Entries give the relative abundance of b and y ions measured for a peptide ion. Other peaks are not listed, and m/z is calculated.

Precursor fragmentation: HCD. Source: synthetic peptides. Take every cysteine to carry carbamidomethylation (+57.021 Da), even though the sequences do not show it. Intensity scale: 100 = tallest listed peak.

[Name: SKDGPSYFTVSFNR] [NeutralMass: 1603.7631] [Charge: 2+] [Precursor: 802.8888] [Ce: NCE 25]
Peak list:
Mz 1389.643 Int 100 (y12)
Mz 1274.616 Int 65 (y11)
Mz 870.447 Int 57 (y7)
Mz 216.134 Int 54 (b2)
Mz 523.262 Int 48 (y4)
Mz 1217.595 Int 44 (y10)
Mz 331.161 Int 40 (b3)
Mz 723.378 Int 36 (y6)
Mz 735.331 Int 22 (b7)
Mz 1033.510 Int 21 (y8)
Mz 388.183 Int 19 (b4)
Mz 759.373 Int 18 (y13^2)
Mz 1082.515 Int 17 (b10)
Mz 622.331 Int 15 (y5)
Mz 882.399 Int 14 (b8)
Mz 609.301 Int 11 (y10^2)
Mz 175.119 Int 10 (y1)
Mz 637.812 Int 10 (y11^2)
Mz 1120.542 Int 9 (y9)
Mz 572.267 Int 8 (b6)
Mz 983.447 Int 7 (b9)
Mz 436.230 Int 7 (y3)
Mz 289.162 Int 6 (y2)
Mz 1430.659 Int 6 (b13)
Mz 695.325 Int 5 (y12^2)
Mz 1169.547 Int 3 (b11)
Mz 485.235 Int 2 (b5)
Mz 1316.616 Int 2 (b12)
END

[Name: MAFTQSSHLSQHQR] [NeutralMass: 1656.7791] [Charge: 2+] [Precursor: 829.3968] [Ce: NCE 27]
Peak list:
Mz 655.327 Int 100 (y5)
Mz 728.358 Int 94 (y12^2)
Mz 1079.534 Int 63 (y9)
Mz 992.502 Int 63 (y8)
Mz 654.824 Int 58 (y11^2)
Mz 905.470 Int 53 (y7)
Mz 440.236 Int 48 (y3)
Mz 763.877 Int 40 (y13^2)
Mz 768.411 Int 38 (y6)
Mz 1003.467 Int 35 (b9)
Mz 890.383 Int 33 (b8)
Mz 350.153 Int 28 (b3)
Mz 175.119 Int 25 (y1)
Mz 1218.557 Int 25 (b11)
Mz 1308.640 Int 23 (y11)
Mz 1483.675 Int 23 (b13)
Mz 203.085 Int 20 (b2)
Mz 1207.593 Int 20 (y10)
END

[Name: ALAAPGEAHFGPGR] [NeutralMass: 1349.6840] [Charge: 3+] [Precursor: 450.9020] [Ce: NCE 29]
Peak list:
Mz 512.752 Int 100 (y10^2)
Mz 185.128 Int 20 (b2)
Mz 583.789 Int 18 (y12^2)
Mz 548.270 Int 15 (y11^2)
Mz 256.166 Int 12 (b3)
Mz 386.215 Int 8 (y4)
Mz 464.225 Int 7 (y9^2)
Mz 533.283 Int 7 (y5)
Mz 670.342 Int 5 (y6)
Mz 175.119 Int 4 (y1)
Mz 741.379 Int 4 (y7)
Mz 1024.496 Int 3 (y10)
Mz 927.443 Int 3 (y9)
Mz 335.675 Int 2 (y6^2)
Mz 327.203 Int 2 (b4)
Mz 435.714 Int 2 (y8^2)
Mz 329.193 Int 2 (y3)
Mz 371.193 Int 1 (y7^2)
Mz 870.422 Int 1 (y8)
Mz 267.145 Int 1 (y5^2)
END

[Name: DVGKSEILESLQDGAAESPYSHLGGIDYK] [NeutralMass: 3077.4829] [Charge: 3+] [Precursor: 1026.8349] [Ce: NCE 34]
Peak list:
Mz 310.176 Int 100 (y2)
Mz 652.330 Int 60 (y6)
Mz 1249.621 Int 53 (y11)
Mz 765.414 Int 45 (y7)
Mz 729.378 Int 40 (b7)
Mz 1336.653 Int 32 (y12)
Mz 616.294 Int 31 (b6)
Mz 425.203 Int 29 (y3)
Mz 902.473 Int 28 (y8)
Mz 989.505 Int 28 (y9)
Mz 147.113 Int 28 (y1)
Mz 971.504 Int 26 (b9)
Mz 625.314 Int 23 (y11^2)
Mz 842.462 Int 23 (b8)
Mz 1058.536 Int 20 (b10)
Mz 215.103 Int 19 (b2)
Mz 595.309 Int 17 (y5)
Mz 487.251 Int 15 (b5)
Mz 1466.696 Int 15 (b28^2)
Mz 1536.733 Int 15 (y14)
Mz 1465.696 Int 12 (y13)
Mz 1171.620 Int 11 (b11)
Mz 400.219 Int 11 (b4)
Mz 668.830 Int 11 (y12^2)
Mz 1414.706 Int 8 (b13)
Mz 736.367 Int 8 (b14^2)
Mz 1152.568 Int 8 (y10)
Mz 451.740 Int 7 (y8^2)
Mz 272.124 Int 6 (b3)
END

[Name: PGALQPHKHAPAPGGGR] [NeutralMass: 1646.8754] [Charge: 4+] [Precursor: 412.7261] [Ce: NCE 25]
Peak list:
Mz 222.122 Int 100 (y5^2)
Mz 402.556 Int 86 (b12^3)
Mz 443.236 Int 81 (y5)
Mz 603.331 Int 41 (b12^2)
Mz 346.183 Int 38 (y4)
Mz 519.286 Int 26 (b10^2)
Mz 378.877 Int 19 (b11^3)
Mz 517.615 Int 16 (y16^3)
Mz 306.167 Int 13 (y7^2)
Mz 611.326 Int 10 (y7)
Mz 514.273 Int 9 (y6)
Mz 434.907 Int 8 (b13^3)
Mz 467.261 Int 8 (b5)
Mz 346.526 Int 8 (b10^3)
Mz 226.119 Int 7 (b3)
Mz 591.318 Int 6 (y12^2)
Mz 155.081 Int 6 (b2)
Mz 289.162 Int 6 (y3)
Mz 339.203 Int 6 (b4)
Mz 474.929 Int 5 (y14^3)
Mz 175.119 Int 3 (y1)
END

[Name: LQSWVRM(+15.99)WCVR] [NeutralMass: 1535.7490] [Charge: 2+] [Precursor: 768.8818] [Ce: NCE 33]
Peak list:
Mz 175.119 Int 100 (y1)
Mz 242.150 Int 75 (b2)
Mz 329.182 Int 29 (b3)
Mz 770.431 Int 20 (b6)
Mz 620.297 Int 15 (y4)
Mz 274.187 Int 11 (y2)
Mz 648.310 Int 11 (y9^2)
Mz 552.276 Int 9 (b8^2)
Mz 767.333 Int 9 (y5)
Mz 434.218 Int 9 (y3)
Mz 1362.645 Int 9 (b10)
END

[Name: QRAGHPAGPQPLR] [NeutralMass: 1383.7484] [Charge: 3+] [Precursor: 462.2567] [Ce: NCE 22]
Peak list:
Mz 418.243 Int 100 (y8^2)
Mz 550.284 Int 65 (b5)
Mz 667.389 Int 37 (y6)
Mz 359.691 Int 37 (b7^2)
Mz 388.202 Int 14 (b8^2)
Mz 275.646 Int 11 (b5^2)
Mz 610.367 Int 10 (y5)
Mz 500.757 Int 8 (b10^2)
Mz 324.172 Int 7 (b6^2)
Mz 605.826 Int 6 (b12^2)
Mz 738.426 Int 6 (y7)
Mz 835.478 Int 5 (y8)
Mz 305.687 Int 5 (y5^2)
Mz 175.119 Int 4 (y1)
Mz 385.256 Int 4 (y3)
Mz 775.396 Int 3 (b8)
Mz 334.198 Int 2 (y6^2)
Mz 413.226 Int 1 (b4)
Mz 549.284 Int 1 (b11^2)
Mz 513.314 Int 1 (y4)
Mz 285.167 Int 1 (b2)
Mz 550.802 Int 1 (y11^2)
END

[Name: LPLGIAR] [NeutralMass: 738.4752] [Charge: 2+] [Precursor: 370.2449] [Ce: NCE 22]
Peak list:
Mz 313.703 Int 100 (y6^2)
Mz 529.346 Int 19 (y5)
Mz 416.262 Int 16 (y4)
Mz 626.398 Int 10 (y6)
Mz 211.144 Int 10 (b2)
Mz 265.176 Int 2 (y5^2)
Mz 324.228 Int 2 (b3)
Mz 359.240 Int 1 (y3)
Mz 246.156 Int 1 (y2)
Mz 381.250 Int 1 (b4)
Mz 175.119 Int 1 (y1)
Mz 494.334 Int 1 (b5)
Mz 565.371 Int 1 (b6)
END

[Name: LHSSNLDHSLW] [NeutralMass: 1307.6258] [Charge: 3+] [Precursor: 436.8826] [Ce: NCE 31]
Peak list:
Mz 251.150 Int 100 (b2)
Mz 205.097 Int 38 (y1)
Mz 496.233 Int 32 (b9^2)
Mz 767.368 Int 28 (b7)
Mz 452.717 Int 28 (b8^2)
Mz 338.182 Int 14 (b3)
Mz 652.341 Int 9 (b6)
Mz 657.299 Int 8 (y5)
Mz 539.257 Int 8 (b5)
END

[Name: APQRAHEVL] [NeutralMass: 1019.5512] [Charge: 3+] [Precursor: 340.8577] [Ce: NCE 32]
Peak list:
Mz 331.180 Int 100 (b6^2)
Mz 132.102 Int 94 (y1)
Mz 661.353 Int 69 (b6)
Mz 453.257 Int 43 (b4)
Mz 524.294 Int 23 (b5)
Mz 790.395 Int 22 (b7)
Mz 852.469 Int 18 (y7)
Mz 231.170 Int 16 (y2)
Mz 724.410 Int 10 (y6)
Mz 169.097 Int 9 (b2)
Mz 475.264 Int 9 (y8^2)
Mz 445.236 Int 5 (b8^2)
Mz 426.738 Int 5 (y7^2)
Mz 227.132 Int 2 (b4^2)
END

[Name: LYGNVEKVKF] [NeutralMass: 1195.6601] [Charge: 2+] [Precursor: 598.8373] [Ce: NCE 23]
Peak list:
Mz 920.520 Int 100 (y8)
Mz 516.298 Int 53 (b9^2)
Mz 903.493 Int 48 (b8)
Mz 542.295 Int 46 (y9^2)
Mz 277.155 Int 37 (b2)
Mz 460.764 Int 30 (y8^2)
Mz 294.181 Int 26 (y2)
Mz 650.387 Int 20 (y5)
Mz 1083.583 Int 13 (y9)
Mz 749.456 Int 12 (y6)
Mz 166.086 Int 10 (y1)
Mz 547.287 Int 10 (b5)
Mz 863.499 Int 9 (y7)
Mz 521.345 Int 8 (y4)
Mz 334.176 Int 7 (b3)
Mz 448.219 Int 7 (b4)
Mz 804.425 Int 6 (b7)
Mz 1031.588 Int 6 (b9)
Mz 393.250 Int 5 (y3)
Mz 676.330 Int 5 (b6)
END